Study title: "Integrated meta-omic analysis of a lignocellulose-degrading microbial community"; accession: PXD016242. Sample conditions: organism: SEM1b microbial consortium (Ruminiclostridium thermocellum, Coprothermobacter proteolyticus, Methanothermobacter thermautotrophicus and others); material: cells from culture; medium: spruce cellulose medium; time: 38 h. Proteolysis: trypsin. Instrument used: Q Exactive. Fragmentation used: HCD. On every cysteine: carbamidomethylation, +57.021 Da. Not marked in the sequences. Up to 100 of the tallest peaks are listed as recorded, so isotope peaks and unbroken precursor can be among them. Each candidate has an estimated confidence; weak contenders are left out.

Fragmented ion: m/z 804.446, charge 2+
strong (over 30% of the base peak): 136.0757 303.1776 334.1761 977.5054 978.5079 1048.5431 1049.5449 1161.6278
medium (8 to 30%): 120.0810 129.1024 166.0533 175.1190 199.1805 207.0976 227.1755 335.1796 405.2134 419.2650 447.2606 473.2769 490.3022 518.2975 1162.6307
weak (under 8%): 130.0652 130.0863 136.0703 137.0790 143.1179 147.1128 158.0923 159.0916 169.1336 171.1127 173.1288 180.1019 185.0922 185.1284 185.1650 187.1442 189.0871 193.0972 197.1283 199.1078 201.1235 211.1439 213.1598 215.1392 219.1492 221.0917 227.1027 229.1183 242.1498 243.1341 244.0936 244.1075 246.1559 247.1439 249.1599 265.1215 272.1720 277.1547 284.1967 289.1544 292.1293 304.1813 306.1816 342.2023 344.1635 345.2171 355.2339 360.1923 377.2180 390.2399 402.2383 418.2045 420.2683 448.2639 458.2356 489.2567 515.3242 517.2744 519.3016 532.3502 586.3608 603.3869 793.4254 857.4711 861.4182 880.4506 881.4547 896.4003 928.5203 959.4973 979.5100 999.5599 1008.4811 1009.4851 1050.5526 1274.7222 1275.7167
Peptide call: LGYLIAPSYIVDGAR, 0.99
Modifications: none
Chemical formula: C75H118N18O21
Theoretical neutral mass: 1606.8719 Da
Matched intensity: 71%
Bonds covered: 12 of 14
Protein: Aminotransferase (Cthe_2793, A3DJ63)
Residues: 241-255
Species: Acetivibrio thermocellus
Measured neutral mass: 1606.877 Da
Residues the ladder does not order: L1-G2, Y9-I10
Peak identities:
* 136.0757 = Imm-Y
* 137.0790 = Imm-Y iso1
* 143.1179 = a2
* 158.0923 = y1-NH3
* 171.1127 = b2
* 175.1190 = y1
* 185.0922 = internal-PS
* 185.1284 = internal-IA
* 185.1650 = internal-IV-CO
* 193.0972 = internal-GY-CO
* 199.1805 = internal-LI-CO
* 213.1598 = internal-IV
* 221.0917 = internal-GY
* 227.1755 = internal-LI
* 244.0936 = internal-DGA
* 246.1559 = y2
* 249.1599 = internal-YL-CO
* 277.1547 = internal-YL
* 303.1776 = y3
* 304.1813 = y3 iso1
* 306.1816 = a3
* 334.1761 = b3
* 335.1796 = b3 iso1
* 390.2399 = internal-YLI
* 418.2045 = y4
* 419.2650 = a4
* 420.2683 = a4 iso1
* 447.2606 = b4
* 448.2639 = b4 iso1
* 489.2567 = y9 2+
* 517.2744 = y5
* 793.4254 = y7
* 880.4506 = y8
* 881.4547 = y8 iso1
* 959.4973 = y9-H2O
* 977.5054 = y9
* 978.5079 = y9 iso1
* 979.5100 = y9 iso2
* 1048.5431 = y10
* 1049.5449 = y10 iso1
* 1050.5526 = y10 iso2
* 1161.6278 = y11
* 1162.6307 = y11 iso1
* 1274.7222 = y12
* 1275.7167 = y12 iso1